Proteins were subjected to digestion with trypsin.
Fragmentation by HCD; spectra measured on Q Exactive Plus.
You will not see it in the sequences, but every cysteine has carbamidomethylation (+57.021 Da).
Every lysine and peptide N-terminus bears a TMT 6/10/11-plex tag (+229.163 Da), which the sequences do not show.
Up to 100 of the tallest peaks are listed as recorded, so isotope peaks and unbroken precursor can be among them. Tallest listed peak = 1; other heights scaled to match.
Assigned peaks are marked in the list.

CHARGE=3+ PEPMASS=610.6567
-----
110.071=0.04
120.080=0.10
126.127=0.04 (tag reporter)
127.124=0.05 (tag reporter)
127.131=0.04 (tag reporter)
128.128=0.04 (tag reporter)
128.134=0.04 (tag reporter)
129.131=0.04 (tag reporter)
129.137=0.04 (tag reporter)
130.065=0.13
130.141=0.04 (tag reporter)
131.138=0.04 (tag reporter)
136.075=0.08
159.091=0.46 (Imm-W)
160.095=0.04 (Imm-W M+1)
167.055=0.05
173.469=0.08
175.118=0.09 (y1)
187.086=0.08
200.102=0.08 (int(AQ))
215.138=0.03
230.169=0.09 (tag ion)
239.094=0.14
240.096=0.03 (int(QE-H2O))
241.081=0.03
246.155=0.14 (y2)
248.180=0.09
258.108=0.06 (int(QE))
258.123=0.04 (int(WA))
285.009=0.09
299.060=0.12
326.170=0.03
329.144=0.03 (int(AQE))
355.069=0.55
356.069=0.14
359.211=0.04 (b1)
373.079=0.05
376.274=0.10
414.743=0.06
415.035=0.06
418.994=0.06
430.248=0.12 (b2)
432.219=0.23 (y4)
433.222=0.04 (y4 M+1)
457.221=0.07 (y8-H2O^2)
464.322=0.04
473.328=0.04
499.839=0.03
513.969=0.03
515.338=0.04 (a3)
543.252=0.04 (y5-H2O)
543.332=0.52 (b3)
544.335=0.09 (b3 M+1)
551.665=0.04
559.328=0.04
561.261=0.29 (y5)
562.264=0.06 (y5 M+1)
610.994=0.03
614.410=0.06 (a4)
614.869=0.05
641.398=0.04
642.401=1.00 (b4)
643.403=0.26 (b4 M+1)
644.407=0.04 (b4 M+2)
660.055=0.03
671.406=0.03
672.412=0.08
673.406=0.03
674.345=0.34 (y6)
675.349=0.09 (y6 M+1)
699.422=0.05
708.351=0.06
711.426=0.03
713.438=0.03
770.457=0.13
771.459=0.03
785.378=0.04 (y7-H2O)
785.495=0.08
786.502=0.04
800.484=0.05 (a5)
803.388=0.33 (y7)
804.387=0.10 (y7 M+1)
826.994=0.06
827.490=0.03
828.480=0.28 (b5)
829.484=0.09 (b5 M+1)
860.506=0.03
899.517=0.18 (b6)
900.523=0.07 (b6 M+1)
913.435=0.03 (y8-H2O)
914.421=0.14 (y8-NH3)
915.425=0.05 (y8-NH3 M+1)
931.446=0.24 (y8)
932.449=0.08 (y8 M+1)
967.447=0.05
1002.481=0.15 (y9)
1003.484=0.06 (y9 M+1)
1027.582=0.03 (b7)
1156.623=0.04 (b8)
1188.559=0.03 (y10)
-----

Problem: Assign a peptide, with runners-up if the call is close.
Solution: EALVWAQEIEGEAR
Confidence in the match: 0.99

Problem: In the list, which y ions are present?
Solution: y1, y2, y4, y5, y6, y7, y8, y9 and y10.

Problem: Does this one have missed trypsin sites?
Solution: No, none.

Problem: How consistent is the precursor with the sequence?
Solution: m/z calculated: 610.6580. Resulting error: -2.2 ppm.

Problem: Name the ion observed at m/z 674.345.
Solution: That peak, m/z 674.345, is y6: the last 6 residues (IEGEAR), charge 1+.